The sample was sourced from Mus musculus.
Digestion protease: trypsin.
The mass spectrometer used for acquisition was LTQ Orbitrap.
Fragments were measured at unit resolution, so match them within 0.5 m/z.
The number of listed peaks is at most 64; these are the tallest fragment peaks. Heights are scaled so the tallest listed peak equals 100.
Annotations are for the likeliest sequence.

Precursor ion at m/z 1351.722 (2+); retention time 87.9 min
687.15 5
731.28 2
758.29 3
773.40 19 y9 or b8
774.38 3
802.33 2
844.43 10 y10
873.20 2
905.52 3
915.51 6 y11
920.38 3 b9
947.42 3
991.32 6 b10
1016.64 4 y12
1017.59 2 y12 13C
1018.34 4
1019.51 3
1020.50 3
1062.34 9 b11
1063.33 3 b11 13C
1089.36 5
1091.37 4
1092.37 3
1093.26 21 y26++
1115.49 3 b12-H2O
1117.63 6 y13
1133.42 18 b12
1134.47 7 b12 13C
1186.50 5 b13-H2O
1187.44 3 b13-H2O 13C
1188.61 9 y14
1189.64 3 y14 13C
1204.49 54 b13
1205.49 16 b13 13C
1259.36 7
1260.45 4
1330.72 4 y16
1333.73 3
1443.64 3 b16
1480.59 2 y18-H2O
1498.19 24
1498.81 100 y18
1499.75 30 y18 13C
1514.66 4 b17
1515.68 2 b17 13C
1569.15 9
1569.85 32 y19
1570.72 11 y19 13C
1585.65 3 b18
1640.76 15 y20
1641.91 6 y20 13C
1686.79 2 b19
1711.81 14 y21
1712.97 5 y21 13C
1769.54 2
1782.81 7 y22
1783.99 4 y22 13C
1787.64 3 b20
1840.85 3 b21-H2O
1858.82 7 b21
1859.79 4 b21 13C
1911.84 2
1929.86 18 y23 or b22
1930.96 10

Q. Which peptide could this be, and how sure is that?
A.
1. AFLADPSAFAAAAPAAAATTAAPAAAAAPAK(+6.02) [99%]

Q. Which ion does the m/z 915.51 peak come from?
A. m/z 915.51 corresponds to y11, i.e. the last 11 residues (AAPAAAAAPAK), charge 1+.

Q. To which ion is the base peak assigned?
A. m/z 1498.81 is labelled y18, which refers to the last 18 residues (PAAAATTAAPAAAAAPAK), charge 1+.